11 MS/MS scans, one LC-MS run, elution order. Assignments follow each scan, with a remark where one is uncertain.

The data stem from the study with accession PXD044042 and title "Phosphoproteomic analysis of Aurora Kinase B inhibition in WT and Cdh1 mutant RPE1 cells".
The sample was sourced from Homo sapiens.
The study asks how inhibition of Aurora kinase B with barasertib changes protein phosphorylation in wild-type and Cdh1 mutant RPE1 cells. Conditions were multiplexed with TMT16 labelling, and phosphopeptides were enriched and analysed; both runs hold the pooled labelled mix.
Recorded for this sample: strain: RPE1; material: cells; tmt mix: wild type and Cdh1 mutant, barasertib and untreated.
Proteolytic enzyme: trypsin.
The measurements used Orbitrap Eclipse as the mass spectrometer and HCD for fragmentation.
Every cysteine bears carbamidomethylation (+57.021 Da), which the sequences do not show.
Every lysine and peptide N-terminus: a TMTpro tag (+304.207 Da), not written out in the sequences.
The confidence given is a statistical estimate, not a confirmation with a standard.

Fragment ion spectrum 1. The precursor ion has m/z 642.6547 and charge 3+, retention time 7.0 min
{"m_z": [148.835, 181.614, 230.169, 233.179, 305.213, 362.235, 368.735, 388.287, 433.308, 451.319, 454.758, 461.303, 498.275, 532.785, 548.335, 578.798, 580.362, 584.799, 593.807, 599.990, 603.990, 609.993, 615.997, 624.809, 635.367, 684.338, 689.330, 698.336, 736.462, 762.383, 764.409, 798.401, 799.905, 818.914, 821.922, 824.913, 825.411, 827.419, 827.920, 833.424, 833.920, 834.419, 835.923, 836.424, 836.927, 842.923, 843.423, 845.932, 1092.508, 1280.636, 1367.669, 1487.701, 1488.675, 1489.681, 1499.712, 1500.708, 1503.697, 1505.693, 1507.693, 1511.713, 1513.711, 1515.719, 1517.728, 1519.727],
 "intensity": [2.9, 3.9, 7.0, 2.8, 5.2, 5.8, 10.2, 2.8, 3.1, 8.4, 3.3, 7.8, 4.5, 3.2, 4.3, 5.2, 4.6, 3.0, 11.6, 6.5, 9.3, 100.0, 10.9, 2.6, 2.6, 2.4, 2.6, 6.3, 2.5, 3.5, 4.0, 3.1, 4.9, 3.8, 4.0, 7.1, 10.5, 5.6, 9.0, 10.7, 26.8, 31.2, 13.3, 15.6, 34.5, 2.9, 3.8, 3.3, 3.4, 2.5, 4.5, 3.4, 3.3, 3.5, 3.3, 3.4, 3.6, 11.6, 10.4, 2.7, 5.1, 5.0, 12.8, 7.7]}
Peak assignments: 451.319 = y1 +K, 580.362 = y2 +E, 736.462 = y3 +R, 368.735 = y3 2+, 454.758 = y5 2+ +GD, 498.275 = y6 2+ +S, 362.235 = b1 +G, 461.303 = b2 +V, 548.335 = b3 +S, 635.367 = b4 +S, 764.409 = b5 +E, 532.785 = y7-H3PO4 2+, 1280.636 = y9-H3PO4, 1367.669 = y10-H3PO4, 684.338 = y10-H3PO4 2+, 833.424 = b6-H3PO4, 1092.508 = b9-H3PO4, 624.809 = b10-H3PO4 2+, 689.330 = b11-H3PO4 2+, 433.308 = a2, 609.993 = precursor-H3PO4 3+, 305.213 = intact tag
Match: GVSSES(+79.97)SGDREK [95%]
PTMs: phosphorylation on S6 | Elemental formula: C63[13C]14H131N18[15N]4O32P

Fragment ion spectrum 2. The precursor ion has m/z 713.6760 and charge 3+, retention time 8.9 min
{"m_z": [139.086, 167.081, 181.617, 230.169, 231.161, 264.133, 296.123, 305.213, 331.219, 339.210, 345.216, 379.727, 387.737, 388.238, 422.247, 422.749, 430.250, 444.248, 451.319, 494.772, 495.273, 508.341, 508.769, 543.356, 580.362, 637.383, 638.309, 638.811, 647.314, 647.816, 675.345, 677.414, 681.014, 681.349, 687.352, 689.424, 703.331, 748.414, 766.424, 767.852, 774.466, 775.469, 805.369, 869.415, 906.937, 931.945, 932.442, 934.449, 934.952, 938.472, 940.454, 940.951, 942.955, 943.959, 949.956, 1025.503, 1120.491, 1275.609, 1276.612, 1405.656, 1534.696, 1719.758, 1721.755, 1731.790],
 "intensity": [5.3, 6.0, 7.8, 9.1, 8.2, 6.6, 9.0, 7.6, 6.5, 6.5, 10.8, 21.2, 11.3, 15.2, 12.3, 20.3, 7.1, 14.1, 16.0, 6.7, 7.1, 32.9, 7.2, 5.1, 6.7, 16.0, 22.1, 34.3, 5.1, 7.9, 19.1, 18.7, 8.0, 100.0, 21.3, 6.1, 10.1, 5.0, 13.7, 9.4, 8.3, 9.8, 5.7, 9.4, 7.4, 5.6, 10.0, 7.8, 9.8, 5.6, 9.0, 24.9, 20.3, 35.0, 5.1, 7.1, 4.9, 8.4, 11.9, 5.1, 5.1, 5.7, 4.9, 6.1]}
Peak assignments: 451.319 = y1 +K, 508.341 = y2 +G, 637.383 = y3 +E, 766.424 = y4 +E, 938.472 = y6 +GD, 1025.503 = y7 +S, 231.161 = b1 2+ +R, 689.424 = b3 +VE, 345.216 = b3 2+, 748.414 = y4-H2O, 543.356 = b2-NH3, 379.727 = b4-H3PO4 2+, 444.248 = b5-H3PO4 2+, 508.769 = b6-H3PO4 2+, 1275.609 = b9-H3PO4, 638.309 = b9-H3PO4 2+, 681.014 = precursor-H3PO4 3+, 305.213 = intact tag, 638.811 = b9-H3PO4 2+ isotope, 1276.612 = b9-H3PO4 isotope
Match: RVES(+79.97)EESGDEEGK [99%]
PTMs: phosphorylation on S4 | Elemental formula: C72[13C]14H142N19[15N]4O37P

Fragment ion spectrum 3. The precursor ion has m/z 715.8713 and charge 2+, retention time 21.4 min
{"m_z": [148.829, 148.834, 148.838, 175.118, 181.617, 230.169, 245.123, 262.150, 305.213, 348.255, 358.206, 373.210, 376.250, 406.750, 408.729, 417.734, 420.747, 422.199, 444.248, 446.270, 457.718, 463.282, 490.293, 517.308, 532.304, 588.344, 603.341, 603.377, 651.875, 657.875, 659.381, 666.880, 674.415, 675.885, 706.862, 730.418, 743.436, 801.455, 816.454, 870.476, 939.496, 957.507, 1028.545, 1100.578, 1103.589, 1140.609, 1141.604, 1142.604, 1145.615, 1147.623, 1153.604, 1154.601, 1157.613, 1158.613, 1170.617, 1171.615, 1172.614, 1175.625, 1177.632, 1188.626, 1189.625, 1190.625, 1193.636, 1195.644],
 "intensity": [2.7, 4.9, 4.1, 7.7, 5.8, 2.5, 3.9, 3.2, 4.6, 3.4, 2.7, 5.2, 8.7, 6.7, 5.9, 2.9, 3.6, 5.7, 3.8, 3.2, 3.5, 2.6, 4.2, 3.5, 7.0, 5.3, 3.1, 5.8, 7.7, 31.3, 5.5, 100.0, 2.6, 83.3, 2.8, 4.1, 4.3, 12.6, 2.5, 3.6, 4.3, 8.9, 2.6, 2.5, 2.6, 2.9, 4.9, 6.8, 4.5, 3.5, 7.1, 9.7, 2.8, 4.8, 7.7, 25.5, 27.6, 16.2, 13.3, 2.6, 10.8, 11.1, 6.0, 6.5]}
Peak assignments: 175.118 = y1 +R, 262.150 = y2 +S, 446.270 = y4 +AL, 517.308 = y5 +A, 588.344 = y6 +A, 659.381 = y7 +A, 730.418 = y8 +A, 801.455 = y9 +A, 376.250 = b1 +A, 463.282 = b2 +S, 245.123 = y2-NH3, 358.206 = y3-NH3, 870.476 = y10-H3PO4, 957.507 = y11-H3PO4, 532.304 = b3-H3PO4, 603.341 = b4-H3PO4, 816.454 = b7-H3PO4, 348.255 = a1, 666.880 = precursor-H3PO4 2+, 706.862 = precursor-H2O 2+, 305.213 = intact tag
Match: ASS(+79.97)AAAAAALSR [98%]
PTMs: phosphorylation on S3 | Elemental formula: C50[13C]7H101N16[15N]2O22P

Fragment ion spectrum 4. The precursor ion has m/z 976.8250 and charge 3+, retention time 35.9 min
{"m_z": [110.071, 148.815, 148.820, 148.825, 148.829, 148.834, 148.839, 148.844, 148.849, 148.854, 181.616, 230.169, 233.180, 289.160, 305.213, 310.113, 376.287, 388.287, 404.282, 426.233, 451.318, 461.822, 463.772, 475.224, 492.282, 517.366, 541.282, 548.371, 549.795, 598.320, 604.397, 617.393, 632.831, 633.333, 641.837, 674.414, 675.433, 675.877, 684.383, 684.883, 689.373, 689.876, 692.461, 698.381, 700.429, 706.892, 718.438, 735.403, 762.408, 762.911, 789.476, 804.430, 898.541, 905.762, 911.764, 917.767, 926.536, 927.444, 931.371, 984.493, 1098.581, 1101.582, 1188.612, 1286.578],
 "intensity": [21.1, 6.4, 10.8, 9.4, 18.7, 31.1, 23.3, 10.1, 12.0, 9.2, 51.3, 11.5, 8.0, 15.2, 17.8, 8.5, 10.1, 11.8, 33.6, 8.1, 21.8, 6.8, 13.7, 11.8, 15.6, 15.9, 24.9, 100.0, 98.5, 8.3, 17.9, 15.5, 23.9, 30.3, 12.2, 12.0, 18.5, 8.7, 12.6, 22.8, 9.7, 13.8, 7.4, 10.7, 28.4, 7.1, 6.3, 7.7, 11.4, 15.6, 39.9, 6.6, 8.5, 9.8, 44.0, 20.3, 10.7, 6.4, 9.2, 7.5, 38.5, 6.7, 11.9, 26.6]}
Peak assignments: 451.318 = y1 +K, 548.371 = y2 +P, 404.282 = b1 +V, 517.366 = b2 +L, 604.397 = b3 +S, 675.433 = b4 +A, 789.476 = b5 +N, 926.536 = b6 +H, 463.772 = b6 2+, 492.282 = b7 2+ +G, 1098.581 = b8 +D, 549.795 = b8 2+, 598.320 = b9 2+ +P, 641.837 = b10 2+ +S, 698.381 = b11 2+ +I, 762.408 = b12 2+ +Q, 617.393 = y3-H3PO4, 718.438 = y4-H3PO4, 927.444 = y5-NH3, 541.282 = b8-NH3 2+, 632.831 = b10-H2O 2+, 689.373 = b11-H2O 2+, 376.287 = a1, 898.541 = a6, 310.113 = int(HGD), 426.233 = int(PSIQ), 110.071 = imm(H), 305.213 = intact tag, 633.333 = b10-H2O 2+ isotope, 689.876 = b11-H2O 2+ isotope, 762.911 = b12 2+ isotope
Match: VLSANHGDPSIQTSGSEQTS(+79.97)PK [98%]
PTMs: phosphorylation on S20 | Elemental formula: C108[13C]14H201N30[15N]4O46P

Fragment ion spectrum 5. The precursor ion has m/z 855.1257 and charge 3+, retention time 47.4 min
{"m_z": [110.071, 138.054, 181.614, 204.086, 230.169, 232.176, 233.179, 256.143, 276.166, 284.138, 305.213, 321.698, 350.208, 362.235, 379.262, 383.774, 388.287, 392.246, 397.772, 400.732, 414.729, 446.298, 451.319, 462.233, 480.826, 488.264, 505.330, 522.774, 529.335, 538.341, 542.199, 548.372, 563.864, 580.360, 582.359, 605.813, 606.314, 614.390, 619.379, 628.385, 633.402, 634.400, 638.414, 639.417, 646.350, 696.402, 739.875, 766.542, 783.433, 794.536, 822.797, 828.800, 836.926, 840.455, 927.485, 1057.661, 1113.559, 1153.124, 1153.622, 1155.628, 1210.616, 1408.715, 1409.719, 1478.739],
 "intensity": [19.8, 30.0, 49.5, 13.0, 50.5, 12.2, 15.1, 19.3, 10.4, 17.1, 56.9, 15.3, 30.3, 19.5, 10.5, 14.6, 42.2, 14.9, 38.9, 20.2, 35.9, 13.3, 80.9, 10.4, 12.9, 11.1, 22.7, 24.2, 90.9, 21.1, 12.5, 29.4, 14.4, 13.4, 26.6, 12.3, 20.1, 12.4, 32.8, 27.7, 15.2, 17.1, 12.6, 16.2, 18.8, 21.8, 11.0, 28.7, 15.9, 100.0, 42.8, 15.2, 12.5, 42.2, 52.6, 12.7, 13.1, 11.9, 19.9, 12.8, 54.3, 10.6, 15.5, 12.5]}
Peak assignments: 451.319 = y1 +K, 582.359 = y2 +M, 696.402 = y3 +N, 783.433 = y4 +S, 840.455 = y5 +G, 927.485 = y6 +S, 1113.559 = y7 +W, 1210.616 = y8 +P, 605.813 = y8 2+, 1408.715 = y10 +PT, 362.235 = b1 +G, 794.536 = b2 +K, 397.772 = b2 2+, 446.298 = b3 2+ +P, 1057.661 = b5-H3PO4, 529.335 = b5-H3PO4 2+, 628.385 = b7-H3PO4 2+, 766.542 = a2, 256.143 = int(PW-CO), 284.138 = int(PW), 305.213 = intact tag, 1409.719 = y10 isotope
Match: GKPPS(+79.97)PTPWSGSNMK [99%]
PTMs: phosphorylation on S5 | Elemental formula: C93[13C]21H183N22[15N]6O33PS

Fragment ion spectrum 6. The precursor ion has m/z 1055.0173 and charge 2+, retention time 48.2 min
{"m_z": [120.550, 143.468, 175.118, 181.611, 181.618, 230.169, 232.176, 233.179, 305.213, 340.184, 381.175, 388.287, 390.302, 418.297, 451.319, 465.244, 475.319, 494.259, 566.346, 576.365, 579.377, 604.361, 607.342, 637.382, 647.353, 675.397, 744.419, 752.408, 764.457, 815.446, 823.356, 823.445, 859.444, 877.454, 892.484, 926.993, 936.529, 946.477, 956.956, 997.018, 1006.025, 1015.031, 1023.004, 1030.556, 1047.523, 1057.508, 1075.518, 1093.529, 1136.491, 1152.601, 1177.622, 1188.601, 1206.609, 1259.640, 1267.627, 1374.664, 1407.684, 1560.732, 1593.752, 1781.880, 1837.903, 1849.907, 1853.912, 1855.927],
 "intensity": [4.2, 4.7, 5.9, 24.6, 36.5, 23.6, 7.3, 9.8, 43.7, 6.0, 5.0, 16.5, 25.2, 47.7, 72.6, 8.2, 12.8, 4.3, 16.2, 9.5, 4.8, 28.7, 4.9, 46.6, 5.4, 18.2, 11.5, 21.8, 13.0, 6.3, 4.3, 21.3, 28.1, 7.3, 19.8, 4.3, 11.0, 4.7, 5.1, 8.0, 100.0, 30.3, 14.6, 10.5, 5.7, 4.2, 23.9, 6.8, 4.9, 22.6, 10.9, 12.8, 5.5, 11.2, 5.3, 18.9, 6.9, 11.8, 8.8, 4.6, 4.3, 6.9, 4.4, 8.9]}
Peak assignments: 451.319 = y1 +K, 566.346 = y2 +D, 637.382 = y3 +A, 752.408 = y4 +D, 823.445 = y5 +A, 936.529 = y6 +L, 1152.601 = y8 +SE, 1267.627 = y9 +D, 418.297 = b1 +L, 475.319 = b2 +G, 604.361 = b3 +E, 675.397 = b4 +A, 1407.684 = y11-H3PO4, 1593.752 = y13-H3PO4, 744.419 = b5-H3PO4, 859.444 = b6-H3PO4, 946.477 = b7-H3PO4, 1075.518 = b8-H3PO4, 1188.601 = b9-H3PO4, 1259.640 = b10-H3PO4, 1374.664 = b11-H3PO4, 1560.732 = b13-H3PO4, 390.302 = a1, 576.365 = a3, 1006.025 = precursor-H3PO4 2+, 305.213 = intact tag
Match: LGEAS(+79.97)DSELADADK [98%]
PTMs: phosphorylation on S5 | Elemental formula: C73[13C]14H144N17[15N]4O36P

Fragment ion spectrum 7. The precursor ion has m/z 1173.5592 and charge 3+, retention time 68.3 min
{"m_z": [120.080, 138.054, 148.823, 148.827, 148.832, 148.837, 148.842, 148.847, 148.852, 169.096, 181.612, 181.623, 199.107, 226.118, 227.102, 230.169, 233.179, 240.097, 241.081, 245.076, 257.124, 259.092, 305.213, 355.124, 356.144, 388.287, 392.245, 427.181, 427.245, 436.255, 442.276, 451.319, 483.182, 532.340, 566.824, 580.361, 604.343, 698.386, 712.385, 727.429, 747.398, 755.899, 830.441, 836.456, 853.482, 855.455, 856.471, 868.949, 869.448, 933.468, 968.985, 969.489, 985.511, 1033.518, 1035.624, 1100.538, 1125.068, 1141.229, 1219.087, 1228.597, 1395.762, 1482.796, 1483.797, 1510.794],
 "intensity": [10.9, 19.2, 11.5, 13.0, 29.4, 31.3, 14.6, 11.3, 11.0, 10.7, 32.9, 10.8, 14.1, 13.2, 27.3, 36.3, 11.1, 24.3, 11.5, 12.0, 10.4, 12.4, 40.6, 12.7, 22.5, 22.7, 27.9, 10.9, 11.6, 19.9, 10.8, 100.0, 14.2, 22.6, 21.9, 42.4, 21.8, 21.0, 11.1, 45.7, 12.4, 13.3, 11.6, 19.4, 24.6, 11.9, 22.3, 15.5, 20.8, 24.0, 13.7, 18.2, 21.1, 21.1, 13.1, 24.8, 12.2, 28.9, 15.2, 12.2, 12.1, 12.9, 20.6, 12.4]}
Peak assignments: 451.319 = y1 +K, 580.361 = y2 +E, 727.429 = y3 +F, 856.471 = y4 +E, 985.511 = y5 +E, 1100.538 = y6 +D, 1228.597 = y7 +Q, 392.245 = b1 +S, 853.482 = b5, 427.245 = b5 2+, 836.456 = b5-NH3, 566.824 = b8-H3PO4 2+, 712.385 = b11-H3PO4 2+, 1510.794 = b12-H3PO4, 755.899 = b12-H3PO4 2+, 868.949 = b14-H3PO4 2+, 933.468 = b15-H3PO4 2+, 968.985 = b16-H3PO4 2+, 356.144 = int(PEE), 427.181 = int(PEEA), 120.080 = imm(F), 305.213 = intact tag, 869.448 = b14-H3PO4 2+ isotope, 969.489 = b16-H3PO4 2+ isotope
Match: SFGTRPLS(+79.97)SGFSPEEAQQQDEEFEK [90%]; alternatively SFGTRPLSS(+79.97)GFSPEEAQQQDEEFEK [5%]
PTMs: phosphorylation on S8 | Elemental formula: C138[13C]14H231N34[15N]4O55P

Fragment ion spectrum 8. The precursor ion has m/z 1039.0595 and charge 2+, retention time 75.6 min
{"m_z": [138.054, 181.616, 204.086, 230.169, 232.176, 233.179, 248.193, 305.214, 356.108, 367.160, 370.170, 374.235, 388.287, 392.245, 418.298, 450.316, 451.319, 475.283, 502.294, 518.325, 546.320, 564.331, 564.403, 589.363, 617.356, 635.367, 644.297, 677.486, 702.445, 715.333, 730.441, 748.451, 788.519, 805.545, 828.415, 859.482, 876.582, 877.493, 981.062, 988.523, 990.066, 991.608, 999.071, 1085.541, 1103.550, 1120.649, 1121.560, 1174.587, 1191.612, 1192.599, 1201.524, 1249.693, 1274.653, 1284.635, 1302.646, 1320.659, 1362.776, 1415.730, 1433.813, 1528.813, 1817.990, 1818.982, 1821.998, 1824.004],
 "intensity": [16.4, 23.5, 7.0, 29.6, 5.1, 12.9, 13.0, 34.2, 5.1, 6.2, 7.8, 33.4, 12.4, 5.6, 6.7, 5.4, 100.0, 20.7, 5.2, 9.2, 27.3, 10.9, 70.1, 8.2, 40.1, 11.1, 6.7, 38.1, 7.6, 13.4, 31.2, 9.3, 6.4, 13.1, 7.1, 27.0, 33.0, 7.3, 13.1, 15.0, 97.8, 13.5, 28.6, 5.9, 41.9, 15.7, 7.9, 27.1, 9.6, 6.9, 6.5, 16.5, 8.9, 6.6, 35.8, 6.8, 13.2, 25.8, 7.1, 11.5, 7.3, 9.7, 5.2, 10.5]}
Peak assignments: 451.319 = y1 +K, 564.403 = y2 +L, 677.486 = y3 +I, 805.545 = y4 +Q, 876.582 = y5 +A, 991.608 = y6 +D, 1120.649 = y7 +E, 1249.693 = y8 +E, 1362.776 = y9 +L, 1433.813 = y10 +A, 392.245 = b1 +S, 644.297 = b3 +T(+79.97)A, 715.333 = b4 +A, 828.415 = b5 +L, 1201.524 = b8 +EED, 788.519 = y4-NH3, 475.283 = b2-H3PO4, 546.320 = b3-H3PO4, 617.356 = b4-H3PO4, 730.441 = b5-H3PO4, 859.482 = b6-H3PO4, 988.523 = b7-H3PO4, 1103.550 = b8-H3PO4, 1174.587 = b9-H3PO4, 1302.646 = b10-H3PO4, 1415.730 = b11-H3PO4, 1528.813 = b12-H3PO4, 990.066 = precursor-H3PO4 2+, 305.214 = intact tag
Match: ST(+79.97)AALEEDAQILK [55%]; alternatively S(+79.97)TAALEEDAQILK [45%]

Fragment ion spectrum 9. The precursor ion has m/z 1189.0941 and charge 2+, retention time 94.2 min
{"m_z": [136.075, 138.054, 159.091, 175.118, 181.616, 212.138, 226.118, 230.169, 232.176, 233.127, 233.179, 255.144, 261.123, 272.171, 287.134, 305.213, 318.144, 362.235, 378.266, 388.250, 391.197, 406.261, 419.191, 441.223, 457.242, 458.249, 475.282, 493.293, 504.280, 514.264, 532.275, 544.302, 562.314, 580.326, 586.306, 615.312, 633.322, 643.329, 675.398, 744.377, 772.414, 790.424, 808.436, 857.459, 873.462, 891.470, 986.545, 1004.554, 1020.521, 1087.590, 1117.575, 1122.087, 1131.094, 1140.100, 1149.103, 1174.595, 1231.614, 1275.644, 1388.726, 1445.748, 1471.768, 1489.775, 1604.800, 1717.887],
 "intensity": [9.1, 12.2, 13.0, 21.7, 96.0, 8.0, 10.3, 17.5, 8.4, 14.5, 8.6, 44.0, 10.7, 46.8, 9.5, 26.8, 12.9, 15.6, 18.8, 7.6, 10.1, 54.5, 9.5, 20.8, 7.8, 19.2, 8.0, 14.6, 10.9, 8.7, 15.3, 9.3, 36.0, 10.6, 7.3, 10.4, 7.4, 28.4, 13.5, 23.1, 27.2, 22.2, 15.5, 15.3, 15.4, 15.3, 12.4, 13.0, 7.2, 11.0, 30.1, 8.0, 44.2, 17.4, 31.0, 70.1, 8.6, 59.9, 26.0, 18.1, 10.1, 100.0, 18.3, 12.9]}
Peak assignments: 175.118 = y1 +R, 272.171 = y2 +P, 458.249 = y3 +W, 586.306 = y4 +Q, 643.329 = y5 +G, 744.377 = y6 +T, 857.459 = y7 +L, 1020.521 = y8 +Y, 1117.575 = y9 +P, 1174.595 = y10 +G, 1275.644 = y11 +T, 1388.726 = y12 +I, 1489.775 = y13 +T, 1604.800 = y14 +D, 1717.887 = y15 +L, 406.261 = b1 +T, 493.293 = b2 +S, 255.144 = y2-NH3, 441.223 = y3-NH3, 1471.768 = y13-H2O, 475.282 = b2-H2O, 562.314 = b3-H3PO4, 675.398 = b4-H3PO4, 790.424 = b5-H3PO4, 891.470 = b6-H3PO4, 1004.554 = b7-H3PO4, 378.266 = a1, 1140.100 = precursor-H3PO4 2+, 233.127 = int(PY-CO), 261.123 = int(PY), 287.134 = int(TGQ), 318.144 = int(GPY), 419.191 = int(TGPY), 532.275 = int(PYLTG), 136.075 = imm(Y), 159.091 = imm(W), 305.213 = intact tag
Match: TSS(+79.97)LDTITGPYLTGQWPR [90%]; alternatively TSSLDT(+79.97)ITGPYLTGQWPR [5%]
PTMs: phosphorylation on S3 | Elemental formula: C97[13C]7H163N24[15N]2O35P

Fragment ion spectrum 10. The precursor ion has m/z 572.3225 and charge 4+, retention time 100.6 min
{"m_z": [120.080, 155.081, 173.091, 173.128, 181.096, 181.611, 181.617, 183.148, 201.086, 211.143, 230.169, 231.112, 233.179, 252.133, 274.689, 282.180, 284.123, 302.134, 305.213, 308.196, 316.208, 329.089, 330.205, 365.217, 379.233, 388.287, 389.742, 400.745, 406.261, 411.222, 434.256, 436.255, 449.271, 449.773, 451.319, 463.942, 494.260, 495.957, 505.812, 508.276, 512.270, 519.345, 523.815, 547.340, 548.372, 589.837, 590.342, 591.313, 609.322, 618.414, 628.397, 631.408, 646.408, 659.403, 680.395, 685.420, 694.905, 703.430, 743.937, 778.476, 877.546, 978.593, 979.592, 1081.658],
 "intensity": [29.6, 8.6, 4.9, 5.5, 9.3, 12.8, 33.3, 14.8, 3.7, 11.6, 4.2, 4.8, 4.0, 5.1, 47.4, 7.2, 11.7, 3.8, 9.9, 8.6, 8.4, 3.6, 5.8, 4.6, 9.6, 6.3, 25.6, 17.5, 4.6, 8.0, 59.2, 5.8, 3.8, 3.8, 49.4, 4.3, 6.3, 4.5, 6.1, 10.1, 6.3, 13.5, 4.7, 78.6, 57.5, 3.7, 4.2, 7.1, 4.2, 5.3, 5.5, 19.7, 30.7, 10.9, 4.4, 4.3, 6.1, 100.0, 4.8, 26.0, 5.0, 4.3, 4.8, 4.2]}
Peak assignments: 451.319 = y1 +K, 548.372 = y2 +P, 274.689 = y2 2+, 434.256 = b1 +E, 547.340 = b2 +L, 646.408 = b3 +V, 703.430 = b4 +G, 1081.658 = b8, 631.408 = y3-H3PO4, 316.208 = y3-H3PO4 2+, 778.476 = y4-H3PO4, 389.742 = y4-H3PO4 2+, 877.546 = y5-H3PO4, 978.593 = y6-H3PO4, 589.837 = y8-H3PO4 2+, 694.905 = y10-H3PO4 2+, 628.397 = b3-H2O, 685.420 = b4-H2O, 406.261 = a1, 519.345 = a2, 618.414 = a3, 155.081 = int(GP), 173.091 = int(AE-CO), 183.148 = int(PL-CO), 201.086 = int(AE), 211.143 = int(PL), 252.133 = int(GPP), 282.180 = int(PLA), 284.123 = int(AET-H2O), 302.134 = int(AET), 308.196 = int(PPL), 329.089 = int(FT(+79.97)), 365.217 = int(GPPL), 379.233 = int(PPLA), 411.222 = int(PLAE), 508.276 = int(PPLAE), 512.270 = int(PLAET), 609.322 = int(PPLAET), 120.080 = imm(F), 305.213 = intact tag, 590.342 = y8-H3PO4 2+ isotope, 979.592 = y6-H3PO4 isotope
Match: ELVGPPLAETVFT(+79.97)PK [99%]
PTMs: phosphorylation on T13 | Elemental formula: C91[13C]14H171N18[15N]4O31P

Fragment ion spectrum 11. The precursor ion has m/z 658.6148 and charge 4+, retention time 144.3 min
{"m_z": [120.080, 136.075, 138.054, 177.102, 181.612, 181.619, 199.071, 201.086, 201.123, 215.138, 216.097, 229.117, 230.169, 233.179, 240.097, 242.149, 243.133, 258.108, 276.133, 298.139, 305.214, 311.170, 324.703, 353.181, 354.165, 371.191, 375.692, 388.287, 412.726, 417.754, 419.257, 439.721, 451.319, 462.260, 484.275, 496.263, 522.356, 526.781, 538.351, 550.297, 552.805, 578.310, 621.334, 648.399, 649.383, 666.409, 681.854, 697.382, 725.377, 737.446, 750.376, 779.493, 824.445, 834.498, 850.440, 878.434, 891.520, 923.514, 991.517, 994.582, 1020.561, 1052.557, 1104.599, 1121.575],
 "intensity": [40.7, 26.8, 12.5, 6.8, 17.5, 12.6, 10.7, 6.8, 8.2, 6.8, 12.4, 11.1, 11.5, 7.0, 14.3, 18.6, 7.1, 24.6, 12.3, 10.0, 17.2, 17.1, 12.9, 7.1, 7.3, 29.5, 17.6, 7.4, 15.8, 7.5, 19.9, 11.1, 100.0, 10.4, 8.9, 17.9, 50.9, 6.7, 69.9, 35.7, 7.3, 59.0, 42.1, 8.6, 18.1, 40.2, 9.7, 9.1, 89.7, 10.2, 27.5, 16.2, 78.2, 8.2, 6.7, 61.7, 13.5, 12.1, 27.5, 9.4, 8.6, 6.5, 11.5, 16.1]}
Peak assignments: 451.319 = y1 +K, 538.351 = y2 +S, 666.409 = y3 +Q, 779.493 = y4 +I, 994.582 = y6 +SQ, 419.257 = b1 +N, 550.297 = b2 +M, 621.334 = b3 +A, 750.376 = b4 +E, 878.434 = b5 +Q, 991.517 = b6 +I, 1104.599 = b7 +I, 648.399 = y3-H2O, 649.383 = y3-NH3, 324.703 = y3-H2O 2+, 850.440 = a5, 353.181 = int(EQI-H2O), 371.191 = int(EQI), 484.275 = int(EQII), 136.075 = imm(Y), 305.214 = intact tag
Match: NMAEQIIQEIYSQIQSK [99%]
PTMs: only the fixed ones | Elemental formula: C103[13C]14H193N25[15N]4O36S